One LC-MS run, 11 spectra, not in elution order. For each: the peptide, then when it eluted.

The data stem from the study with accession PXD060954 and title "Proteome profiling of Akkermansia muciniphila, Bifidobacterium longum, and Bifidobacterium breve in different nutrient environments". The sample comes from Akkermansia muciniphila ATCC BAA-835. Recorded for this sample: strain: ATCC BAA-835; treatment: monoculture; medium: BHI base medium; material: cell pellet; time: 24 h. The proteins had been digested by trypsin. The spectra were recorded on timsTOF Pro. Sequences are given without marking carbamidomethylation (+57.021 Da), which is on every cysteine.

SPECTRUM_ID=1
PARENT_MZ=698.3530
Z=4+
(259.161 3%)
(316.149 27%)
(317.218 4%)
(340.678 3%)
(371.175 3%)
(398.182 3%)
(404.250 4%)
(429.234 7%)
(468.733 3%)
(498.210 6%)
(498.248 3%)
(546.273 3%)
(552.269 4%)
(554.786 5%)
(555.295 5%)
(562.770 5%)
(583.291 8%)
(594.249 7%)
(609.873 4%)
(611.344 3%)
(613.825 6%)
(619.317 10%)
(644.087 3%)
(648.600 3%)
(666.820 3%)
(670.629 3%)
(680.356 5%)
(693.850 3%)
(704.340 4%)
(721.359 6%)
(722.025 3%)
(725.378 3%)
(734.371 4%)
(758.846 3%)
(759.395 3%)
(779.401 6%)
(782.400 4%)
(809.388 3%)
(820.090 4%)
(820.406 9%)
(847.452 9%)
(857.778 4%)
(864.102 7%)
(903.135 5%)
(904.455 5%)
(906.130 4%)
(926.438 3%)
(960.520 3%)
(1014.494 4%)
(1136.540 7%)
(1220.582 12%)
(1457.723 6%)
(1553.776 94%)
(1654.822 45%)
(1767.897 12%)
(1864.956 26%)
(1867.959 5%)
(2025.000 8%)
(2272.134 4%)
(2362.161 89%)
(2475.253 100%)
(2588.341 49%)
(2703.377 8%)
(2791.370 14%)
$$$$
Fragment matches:
317.218,y3
404.250,y4
734.371,y7
847.452,y8
960.520,y9
613.825,y11^2
1553.776,y14
1654.822,y15
1767.897,y16
1864.956,y17
2025.000,y18
721.359,y19^3
2362.161,y21
2475.253,y22
2588.341,y23
2703.377,y24
316.149,b3
429.234,b4
926.438,b8
619.317,b11^2
2272.134,b20
498.248,b5-H2O
611.344,b6-H2O
693.850,p-H2O^4
371.175,int. CPL
498.210,int. SLHC
594.249,int. PETEH
Best hit: SDIISLHCPLTPETEHLINTDSIGK (confidence 0.99)
Retention time: 19.2 min

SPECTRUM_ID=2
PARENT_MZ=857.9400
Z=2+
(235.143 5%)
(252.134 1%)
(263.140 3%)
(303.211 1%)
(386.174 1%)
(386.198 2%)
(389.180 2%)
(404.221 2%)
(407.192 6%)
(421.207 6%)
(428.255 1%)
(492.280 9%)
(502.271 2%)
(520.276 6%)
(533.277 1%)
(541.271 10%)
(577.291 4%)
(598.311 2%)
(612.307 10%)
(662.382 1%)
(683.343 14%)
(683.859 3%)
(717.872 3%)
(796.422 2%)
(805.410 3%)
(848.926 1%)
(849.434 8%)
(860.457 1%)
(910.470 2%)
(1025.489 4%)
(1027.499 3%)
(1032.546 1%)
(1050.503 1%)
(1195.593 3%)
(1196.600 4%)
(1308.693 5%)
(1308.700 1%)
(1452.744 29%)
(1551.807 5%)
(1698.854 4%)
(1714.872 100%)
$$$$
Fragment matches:
404.221,y3
541.271,y4
612.307,y5
683.343,y6
796.422,y7
910.470,y8
1025.489,y9
1195.593,y11
598.311,y11^2
1308.693,y12
1452.744,y14
1551.807,y15
263.140,b2
407.192,b4
520.276,b5
577.291,b6
805.410,b8
1032.546,b10
386.198,y3-H2O
717.872,y14-H2O^2
389.180,b4-H2O
502.271,b5-H2O
235.143,a2
492.280,a5
848.926,p-H2O^2
849.434,p-NH3^2
1714.872,p
1196.600,y11 isotope
Best hit: YVSGLGLDNIAAHEQK (confidence 0.99)
Retention time: 15.5 min

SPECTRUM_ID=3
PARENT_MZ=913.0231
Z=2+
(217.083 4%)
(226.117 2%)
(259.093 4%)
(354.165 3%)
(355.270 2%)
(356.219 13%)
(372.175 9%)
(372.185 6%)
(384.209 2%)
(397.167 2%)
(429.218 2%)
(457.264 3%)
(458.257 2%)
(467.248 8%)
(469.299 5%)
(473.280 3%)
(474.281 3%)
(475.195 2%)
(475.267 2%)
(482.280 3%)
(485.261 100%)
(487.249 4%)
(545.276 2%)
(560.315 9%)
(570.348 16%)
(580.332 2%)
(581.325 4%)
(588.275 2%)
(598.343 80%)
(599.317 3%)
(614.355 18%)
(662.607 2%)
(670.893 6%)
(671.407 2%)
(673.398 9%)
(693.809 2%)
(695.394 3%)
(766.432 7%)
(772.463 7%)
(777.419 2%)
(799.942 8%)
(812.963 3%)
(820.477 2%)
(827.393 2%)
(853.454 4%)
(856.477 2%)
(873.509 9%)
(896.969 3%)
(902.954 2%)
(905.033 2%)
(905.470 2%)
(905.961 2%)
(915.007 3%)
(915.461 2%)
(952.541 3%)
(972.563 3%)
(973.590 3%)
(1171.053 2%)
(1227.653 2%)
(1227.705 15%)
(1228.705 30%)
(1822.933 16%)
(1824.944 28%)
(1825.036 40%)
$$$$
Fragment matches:
473.280,y5
560.315,y6
673.398,y7
772.463,y8
873.509,y9
1227.705,y13
614.355,y13^2
670.893,y14^2
799.942,y16^2
856.477,y17^2
356.219,b3
485.261,b4
598.343,b5
695.394,b6
766.432,b7
853.454,b8
952.541,b9
467.248,b4-H2O
580.332,b5-H2O
457.264,a4
570.348,a5
1825.036,p
259.093,int. EE
354.165,int. IEE-H2O
372.175,int. IEE
Best hit: LIEEIPASVTVLSAGGIR (confidence 0.99)
Retention time: 22.7 min

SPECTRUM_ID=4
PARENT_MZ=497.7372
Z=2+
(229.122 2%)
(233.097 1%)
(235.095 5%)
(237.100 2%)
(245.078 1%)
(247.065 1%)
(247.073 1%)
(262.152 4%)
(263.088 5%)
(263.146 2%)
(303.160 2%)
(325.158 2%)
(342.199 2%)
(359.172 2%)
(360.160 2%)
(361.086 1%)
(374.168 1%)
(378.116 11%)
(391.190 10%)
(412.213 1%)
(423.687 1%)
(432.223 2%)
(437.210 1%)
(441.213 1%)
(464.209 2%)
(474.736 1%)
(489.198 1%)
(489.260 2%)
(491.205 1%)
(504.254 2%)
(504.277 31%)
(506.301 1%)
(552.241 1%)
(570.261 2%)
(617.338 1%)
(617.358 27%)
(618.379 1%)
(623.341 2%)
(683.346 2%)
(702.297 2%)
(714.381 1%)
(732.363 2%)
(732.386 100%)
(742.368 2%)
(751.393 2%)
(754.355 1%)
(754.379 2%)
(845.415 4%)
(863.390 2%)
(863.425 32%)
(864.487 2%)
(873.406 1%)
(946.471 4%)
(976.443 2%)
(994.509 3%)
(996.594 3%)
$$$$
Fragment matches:
262.152,y2
391.190,y3
504.277,y4
617.358,y5
732.386,y6
863.425,y7
432.223,y7^2
263.088,b2
378.116,b3
491.205,b4
374.168,y3-NH3
714.381,y6-H2O
845.415,y7-H2O
245.078,b2-H2O
235.095,a2
247.073,int. MD
342.199,int. DLL
360.160,int. MDL
Best hit: MMDLLESR (confidence 0.99)
Retention time: 17.2 min

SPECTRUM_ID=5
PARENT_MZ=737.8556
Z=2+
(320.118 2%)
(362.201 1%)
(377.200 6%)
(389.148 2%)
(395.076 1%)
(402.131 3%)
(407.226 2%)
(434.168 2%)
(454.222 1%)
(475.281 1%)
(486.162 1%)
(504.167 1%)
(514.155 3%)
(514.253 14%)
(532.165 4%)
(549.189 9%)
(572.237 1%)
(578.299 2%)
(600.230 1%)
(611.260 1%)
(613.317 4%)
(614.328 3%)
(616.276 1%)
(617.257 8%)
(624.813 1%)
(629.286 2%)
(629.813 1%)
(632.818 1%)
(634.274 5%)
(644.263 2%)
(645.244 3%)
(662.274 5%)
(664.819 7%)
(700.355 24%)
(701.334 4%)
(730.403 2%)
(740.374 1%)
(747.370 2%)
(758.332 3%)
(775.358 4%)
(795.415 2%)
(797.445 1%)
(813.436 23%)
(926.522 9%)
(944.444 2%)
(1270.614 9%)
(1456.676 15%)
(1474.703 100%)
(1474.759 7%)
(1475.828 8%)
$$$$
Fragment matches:
377.200,y3
514.253,y4
613.317,y5
700.355,y6
813.436,y7
407.226,y7^2
926.522,y8
578.299,y10^2
1270.614,y11
320.118,b3
434.168,b4
549.189,b5
662.274,b6
775.358,b7
795.415,y7-H2O
532.165,b5-NH3
644.263,b6-H2O
645.244,b6-NH3
758.332,b7-NH3
944.444,b9-NH3
1474.703,p
Best hit: FGDNDILSVHMAR (confidence 0.99)
Retention time: 16.8 min

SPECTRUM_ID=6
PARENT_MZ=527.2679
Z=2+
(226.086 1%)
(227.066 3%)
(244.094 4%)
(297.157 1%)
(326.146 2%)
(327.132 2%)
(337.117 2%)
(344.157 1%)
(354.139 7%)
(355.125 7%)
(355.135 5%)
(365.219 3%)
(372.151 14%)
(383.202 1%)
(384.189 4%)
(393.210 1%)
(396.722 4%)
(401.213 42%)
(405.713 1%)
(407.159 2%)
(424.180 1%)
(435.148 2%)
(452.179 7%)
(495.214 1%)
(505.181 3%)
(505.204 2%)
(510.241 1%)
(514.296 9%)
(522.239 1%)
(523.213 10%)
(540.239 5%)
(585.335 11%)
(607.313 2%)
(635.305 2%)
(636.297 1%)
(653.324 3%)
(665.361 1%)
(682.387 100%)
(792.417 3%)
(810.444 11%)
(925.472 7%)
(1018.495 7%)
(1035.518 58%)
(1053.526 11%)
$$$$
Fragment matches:
401.213,y3
514.296,y4
585.335,y5
682.387,y6
810.444,y7
925.472,y8
244.094,b2
372.151,b3
540.239,b5
653.324,b6
383.202,y3-H2O
384.189,y3-NH3
665.361,y6-NH3
396.722,y7-H2O^2
227.066,b2-NH3
354.139,b3-H2O
355.125,b3-NH3
452.179,b4-NH3
523.213,b5-NH3
636.297,b6-NH3
344.157,a3
1053.526,p
297.157,int. QPA
Best hit: QDQPAIPER (confidence 0.99)
Retention time: 9.8 min

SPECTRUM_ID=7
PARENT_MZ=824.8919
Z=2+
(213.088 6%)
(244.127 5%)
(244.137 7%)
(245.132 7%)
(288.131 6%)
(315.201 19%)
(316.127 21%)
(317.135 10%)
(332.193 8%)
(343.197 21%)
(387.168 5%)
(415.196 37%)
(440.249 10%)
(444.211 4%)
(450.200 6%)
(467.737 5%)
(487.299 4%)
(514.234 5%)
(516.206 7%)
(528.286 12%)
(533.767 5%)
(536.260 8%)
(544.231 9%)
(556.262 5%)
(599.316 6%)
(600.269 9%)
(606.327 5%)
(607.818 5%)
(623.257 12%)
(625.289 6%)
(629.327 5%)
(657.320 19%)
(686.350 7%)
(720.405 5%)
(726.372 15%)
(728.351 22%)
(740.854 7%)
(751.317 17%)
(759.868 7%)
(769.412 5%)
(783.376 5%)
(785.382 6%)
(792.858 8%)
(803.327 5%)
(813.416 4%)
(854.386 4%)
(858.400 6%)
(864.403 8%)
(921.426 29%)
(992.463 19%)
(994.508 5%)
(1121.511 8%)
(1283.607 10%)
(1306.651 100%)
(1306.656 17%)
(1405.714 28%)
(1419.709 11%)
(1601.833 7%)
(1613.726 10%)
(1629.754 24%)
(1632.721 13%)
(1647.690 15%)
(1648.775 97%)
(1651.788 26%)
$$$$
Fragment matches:
332.193,y3
623.257,y5
751.317,y6
864.403,y7
921.426,y8
992.463,y9
1121.511,y10
316.127,b2
415.196,b3
528.286,b4
657.320,b5
728.351,b6
785.382,b7
288.131,a2
629.327,a5
1648.775,p
Best hit: WEVLEAGLQCMQGK (confidence 0.99)
Retention time: 20.4 min

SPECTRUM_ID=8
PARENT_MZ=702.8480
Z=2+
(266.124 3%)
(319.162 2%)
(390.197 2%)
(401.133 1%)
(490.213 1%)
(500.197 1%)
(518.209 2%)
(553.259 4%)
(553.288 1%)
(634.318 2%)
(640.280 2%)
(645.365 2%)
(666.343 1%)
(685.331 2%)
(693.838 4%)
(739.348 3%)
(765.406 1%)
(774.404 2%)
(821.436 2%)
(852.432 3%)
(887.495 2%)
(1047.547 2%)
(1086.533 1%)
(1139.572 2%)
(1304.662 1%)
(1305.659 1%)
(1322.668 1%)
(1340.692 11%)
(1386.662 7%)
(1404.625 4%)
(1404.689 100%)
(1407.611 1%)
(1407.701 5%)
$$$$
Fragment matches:
319.162,y3
390.197,y4
553.259,y5
666.343,y6
765.406,y7
1139.572,y11
634.318,y12^2
266.124,b2
640.280,b6
739.348,b7
852.432,b8
1086.533,b10
693.838,p-H2O^2
1404.689,p
Best hit: HQGGIM[Oxidation]VLYADGK (confidence 0.99)
Retention time: 13.3 min

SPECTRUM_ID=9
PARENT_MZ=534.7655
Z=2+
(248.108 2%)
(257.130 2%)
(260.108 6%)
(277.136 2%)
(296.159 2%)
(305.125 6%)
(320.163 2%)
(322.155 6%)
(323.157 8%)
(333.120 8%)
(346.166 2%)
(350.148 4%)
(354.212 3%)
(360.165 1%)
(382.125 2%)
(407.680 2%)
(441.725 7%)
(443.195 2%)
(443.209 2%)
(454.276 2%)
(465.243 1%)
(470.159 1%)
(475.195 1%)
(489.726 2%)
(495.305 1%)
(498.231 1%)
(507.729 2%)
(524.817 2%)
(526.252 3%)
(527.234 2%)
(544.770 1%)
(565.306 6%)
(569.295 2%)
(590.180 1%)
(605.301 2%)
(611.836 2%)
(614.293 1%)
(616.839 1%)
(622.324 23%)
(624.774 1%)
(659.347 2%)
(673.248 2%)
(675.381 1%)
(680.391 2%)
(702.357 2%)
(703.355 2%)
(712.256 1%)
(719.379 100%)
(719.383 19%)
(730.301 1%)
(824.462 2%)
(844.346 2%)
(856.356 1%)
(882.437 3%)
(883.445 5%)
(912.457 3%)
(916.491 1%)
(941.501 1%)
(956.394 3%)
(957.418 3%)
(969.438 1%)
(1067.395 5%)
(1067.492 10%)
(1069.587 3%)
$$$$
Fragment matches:
565.306,y5
622.324,y6
719.383,y7
882.437,y8
441.725,y8^2
350.148,b2
605.301,y6-NH3
702.357,y7-NH3
322.155,a2
526.252,p-NH3^2
Best hit: WYPGGGIYR (confidence 0.99)
Retention time: 15.5 min

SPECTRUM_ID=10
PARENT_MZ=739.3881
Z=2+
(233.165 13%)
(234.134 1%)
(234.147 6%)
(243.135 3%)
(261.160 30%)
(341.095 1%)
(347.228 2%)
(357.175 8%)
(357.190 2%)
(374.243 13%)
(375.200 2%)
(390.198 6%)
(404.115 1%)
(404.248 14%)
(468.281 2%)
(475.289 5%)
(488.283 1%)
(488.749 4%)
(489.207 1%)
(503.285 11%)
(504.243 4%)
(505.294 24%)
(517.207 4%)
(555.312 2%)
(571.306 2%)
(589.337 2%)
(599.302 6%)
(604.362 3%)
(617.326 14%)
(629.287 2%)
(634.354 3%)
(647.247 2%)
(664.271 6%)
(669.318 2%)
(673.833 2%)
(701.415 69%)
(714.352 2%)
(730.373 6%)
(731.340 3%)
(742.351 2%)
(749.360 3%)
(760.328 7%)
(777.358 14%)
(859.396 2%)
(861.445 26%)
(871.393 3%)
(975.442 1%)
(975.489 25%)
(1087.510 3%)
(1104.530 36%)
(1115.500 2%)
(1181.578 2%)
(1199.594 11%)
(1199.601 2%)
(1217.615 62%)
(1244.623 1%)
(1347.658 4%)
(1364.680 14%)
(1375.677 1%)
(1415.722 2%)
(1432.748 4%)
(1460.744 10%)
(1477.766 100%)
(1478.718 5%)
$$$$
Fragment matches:
347.228,y3
404.248,y4
505.294,y5
604.362,y6
701.415,y7
861.445,y8
975.489,y9
1104.530,y10
1217.615,y11
1364.680,y12
261.160,b2
374.243,b3
503.285,b4
617.326,b5
777.358,b6
1244.623,b11
1087.510,y10-NH3
1199.601,y11-H2O
1347.658,y12-NH3
673.833,y12-H2O^2
760.328,b6-NH3
233.165,a2
475.289,a4
749.360,a6
1477.766,p
243.135,int. IE
357.175,int. IEN
390.198,int. FIE
468.281,int. PVTGI
504.243,int. FIEN
517.207,int. IENC
555.312,int. PVTGIS
Best hit: LFIENCPVTGISK (confidence 0.99)
Retention time: 17.6 min

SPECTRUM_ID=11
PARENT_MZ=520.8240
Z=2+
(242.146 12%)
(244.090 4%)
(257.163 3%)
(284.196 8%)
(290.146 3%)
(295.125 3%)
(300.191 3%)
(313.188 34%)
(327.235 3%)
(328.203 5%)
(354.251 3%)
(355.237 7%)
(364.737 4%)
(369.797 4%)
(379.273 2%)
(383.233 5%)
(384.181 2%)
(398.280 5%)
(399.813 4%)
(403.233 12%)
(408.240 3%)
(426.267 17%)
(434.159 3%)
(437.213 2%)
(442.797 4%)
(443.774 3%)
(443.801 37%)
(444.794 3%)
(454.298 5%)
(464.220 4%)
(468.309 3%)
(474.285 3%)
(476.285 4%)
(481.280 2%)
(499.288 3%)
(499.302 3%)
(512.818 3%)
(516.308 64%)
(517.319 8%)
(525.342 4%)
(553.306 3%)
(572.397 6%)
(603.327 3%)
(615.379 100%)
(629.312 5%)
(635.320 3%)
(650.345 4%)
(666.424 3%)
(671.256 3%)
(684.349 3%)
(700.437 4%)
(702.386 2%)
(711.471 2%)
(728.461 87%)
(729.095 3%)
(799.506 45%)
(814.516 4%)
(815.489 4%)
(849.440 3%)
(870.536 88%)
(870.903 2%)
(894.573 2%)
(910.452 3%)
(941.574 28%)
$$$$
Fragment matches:
290.146,y2
403.233,y3
516.308,y4
615.379,y5
728.461,y6
364.737,y6^2
799.506,y7
870.536,y8
941.574,y9
242.146,b3
313.188,b4
426.267,b5
525.342,b6
499.288,y4-NH3
284.196,int. ALV
Best hit: VAAALVLLDR (confidence 0.99)
Retention time: 20.5 min